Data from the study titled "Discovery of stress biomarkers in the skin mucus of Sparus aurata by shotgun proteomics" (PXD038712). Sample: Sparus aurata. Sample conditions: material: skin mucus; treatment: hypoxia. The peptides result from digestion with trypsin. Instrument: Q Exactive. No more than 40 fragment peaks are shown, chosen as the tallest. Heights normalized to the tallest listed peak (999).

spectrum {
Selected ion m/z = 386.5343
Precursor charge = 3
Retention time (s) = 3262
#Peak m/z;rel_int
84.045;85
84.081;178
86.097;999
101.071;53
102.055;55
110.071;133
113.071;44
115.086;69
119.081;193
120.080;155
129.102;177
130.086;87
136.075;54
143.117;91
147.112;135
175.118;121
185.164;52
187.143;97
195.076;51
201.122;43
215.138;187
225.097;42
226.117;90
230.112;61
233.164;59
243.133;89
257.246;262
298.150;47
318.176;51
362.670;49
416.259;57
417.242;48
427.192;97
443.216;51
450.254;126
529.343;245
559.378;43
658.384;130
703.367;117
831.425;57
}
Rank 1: TQPQFLHMR
Certainty: 99%
Elemental formula: C51H80N16O13S | Theoretical neutral mass: 1156.5811 Da | Backbone bonds with an ion: 5 of 8 | From protein: UV excision repair protein RAD23 (RAD23A, A0A671XQR5) | Residues: 245-253 | Organism: Sparus aurata | Observed mass: 1156.581 Da
Annotation: imm(Q-NH3) 84.05 | imm(L/I) 86.10 | imm(Q) 101.07 | imm(H) 110.07 | imm(F) 120.08 | y1 175.12 | b2 230.11 | y3 443.22 | y5 703.37 | y6 831.43